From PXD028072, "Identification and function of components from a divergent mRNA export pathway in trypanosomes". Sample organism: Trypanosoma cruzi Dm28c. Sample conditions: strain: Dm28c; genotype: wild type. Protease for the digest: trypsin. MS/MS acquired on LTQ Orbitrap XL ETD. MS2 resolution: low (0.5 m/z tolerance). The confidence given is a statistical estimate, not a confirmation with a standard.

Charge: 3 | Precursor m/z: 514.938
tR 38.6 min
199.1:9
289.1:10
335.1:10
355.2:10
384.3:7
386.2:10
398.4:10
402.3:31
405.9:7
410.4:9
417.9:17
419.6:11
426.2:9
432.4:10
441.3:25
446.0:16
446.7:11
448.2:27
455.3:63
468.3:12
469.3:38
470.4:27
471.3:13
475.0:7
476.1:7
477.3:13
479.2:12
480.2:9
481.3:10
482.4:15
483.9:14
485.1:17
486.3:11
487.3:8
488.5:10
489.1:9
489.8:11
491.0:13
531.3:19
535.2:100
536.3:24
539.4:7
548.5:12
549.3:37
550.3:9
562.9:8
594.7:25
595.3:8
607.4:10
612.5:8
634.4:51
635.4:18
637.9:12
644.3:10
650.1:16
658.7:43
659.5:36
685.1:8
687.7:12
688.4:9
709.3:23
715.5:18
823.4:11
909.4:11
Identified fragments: 335.1 y2 +C[Carbamidomethyl]R, 448.2 y3 +I, 535.2 y4 +S, 634.4 y5 +V, 417.9 y7²⁺ +SL, 482.4 y8²⁺ +E, 687.7 y12²⁺, 479.2 b5, 709.3 b7 +TE, 355.2 b7²⁺, 909.4 b9 +SL, 455.3 b9²⁺, 548.5 b11²⁺ +VS, 685.1 b13²⁺ +IC[Carbamidomethyl], 539.4 b11-H2O²⁺, 536.3 y4 isotope, 635.4 y5 isotope
Likeliest peptide: APGRPTESLVSIC[Carbamidomethyl]R
Assignment confidence: 99%
Competing matches: none
Modifications: carbamidomethylation on C13
Elemental formula: C64H111N21O21S
Organism: Trypanosoma cruzi
Residues the ladder does not order: A1-P2, G3-P5, S8-L9